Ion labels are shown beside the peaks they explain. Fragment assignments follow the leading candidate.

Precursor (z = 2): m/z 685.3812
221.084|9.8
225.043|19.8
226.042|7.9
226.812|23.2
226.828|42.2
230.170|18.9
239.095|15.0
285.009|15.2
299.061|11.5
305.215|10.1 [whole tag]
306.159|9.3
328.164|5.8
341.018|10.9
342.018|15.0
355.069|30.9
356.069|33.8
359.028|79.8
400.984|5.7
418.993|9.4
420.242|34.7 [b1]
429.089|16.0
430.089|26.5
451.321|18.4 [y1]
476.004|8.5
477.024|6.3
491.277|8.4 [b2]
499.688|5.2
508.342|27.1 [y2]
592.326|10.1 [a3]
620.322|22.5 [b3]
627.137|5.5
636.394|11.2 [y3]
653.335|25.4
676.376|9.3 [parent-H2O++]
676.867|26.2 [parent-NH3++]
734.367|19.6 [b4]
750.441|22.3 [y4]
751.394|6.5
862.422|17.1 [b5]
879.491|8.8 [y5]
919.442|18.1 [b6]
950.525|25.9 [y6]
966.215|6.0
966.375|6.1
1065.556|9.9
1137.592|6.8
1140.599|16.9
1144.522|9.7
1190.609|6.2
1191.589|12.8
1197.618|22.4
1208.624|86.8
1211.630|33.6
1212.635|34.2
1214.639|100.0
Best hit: [+304.2071]-DAENQGK[+304.2071]
Confidence in the match: 0.99
Formula: C45[13C]14H98N12[15N]4O20; Mass error: -1.2 ppm; Matched intensity: 26%; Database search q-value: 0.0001; From protein: TIGR03545 family protein (Bd2946, Q6MJ40); Protein positions: 625-631

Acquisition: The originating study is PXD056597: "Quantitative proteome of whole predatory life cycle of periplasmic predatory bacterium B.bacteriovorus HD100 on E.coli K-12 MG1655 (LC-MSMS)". The specimen is from Bdellovibrio bacteriovorus HD100. Recorded for this sample: strain: HD100 and K-12 MG1655; material: cell pellet; genotype: wild type; medium: Ca/HEPES buffer. Digestion: trypsin. The measurements were made on Orbitrap Fusion Lumos.